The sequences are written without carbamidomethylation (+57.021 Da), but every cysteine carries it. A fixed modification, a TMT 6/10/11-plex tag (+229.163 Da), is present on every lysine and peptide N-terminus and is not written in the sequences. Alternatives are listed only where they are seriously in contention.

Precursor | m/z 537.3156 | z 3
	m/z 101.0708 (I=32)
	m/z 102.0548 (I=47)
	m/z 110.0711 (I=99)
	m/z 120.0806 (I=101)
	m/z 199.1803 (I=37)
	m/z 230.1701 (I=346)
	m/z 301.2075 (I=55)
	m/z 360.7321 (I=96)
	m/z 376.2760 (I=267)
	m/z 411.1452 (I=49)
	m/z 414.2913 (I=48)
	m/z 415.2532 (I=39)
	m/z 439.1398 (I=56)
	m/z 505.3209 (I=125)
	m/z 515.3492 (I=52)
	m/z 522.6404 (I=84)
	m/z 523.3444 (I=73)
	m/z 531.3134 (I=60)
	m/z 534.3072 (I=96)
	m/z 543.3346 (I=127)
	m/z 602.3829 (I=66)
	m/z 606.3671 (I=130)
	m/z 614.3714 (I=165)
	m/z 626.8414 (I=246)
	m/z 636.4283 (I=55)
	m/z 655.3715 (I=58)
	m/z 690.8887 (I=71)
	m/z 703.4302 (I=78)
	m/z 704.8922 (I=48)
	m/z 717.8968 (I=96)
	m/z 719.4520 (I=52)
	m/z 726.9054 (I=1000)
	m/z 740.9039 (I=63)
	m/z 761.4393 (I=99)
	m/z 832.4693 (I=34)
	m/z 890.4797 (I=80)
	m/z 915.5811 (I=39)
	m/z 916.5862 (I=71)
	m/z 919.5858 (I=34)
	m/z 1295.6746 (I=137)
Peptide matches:
1) ALEAFETSRK	99%
Modified residues: only the fixed ones; Molecular formula: C66[13C]8H122N16[15N]2O21; Monoisotopic mass: 1608.9241 Da; Precursor error: +0.5 ppm; Intensity explained: 40%; Backbone bonds with an ion: 7 of 9; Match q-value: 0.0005; Source protein: Sorbitol dehydrogenase (SORD, A0ABI8A7R5); Location: 330-339; Organism: Felis catus; Observed mass: 1608.925 Da; Residues the ladder does not order: T7-R9
Assigned peaks:
230.1701,tag ion
376.2760,y1
614.3714,b4
543.3346,b3
120.0806,F immonium
761.4393,b5
360.7321,y4²⁺
534.3072,y7²⁺
890.4797,b6
703.4302,y4-NH3
602.3829,y3-NH3
531.3134,precursor-H2O³⁺
655.3715,y9²⁺
301.2075,b1
414.2913,b2
102.0548,E immonium
832.4693,y5-NH3

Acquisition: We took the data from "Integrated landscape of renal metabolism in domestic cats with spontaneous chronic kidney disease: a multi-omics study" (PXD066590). Organism of origin: Felis catus. Sample conditions: material: kidney medulla. enzyme=trypsin. MS instrument: Orbitrap Fusion Lumos.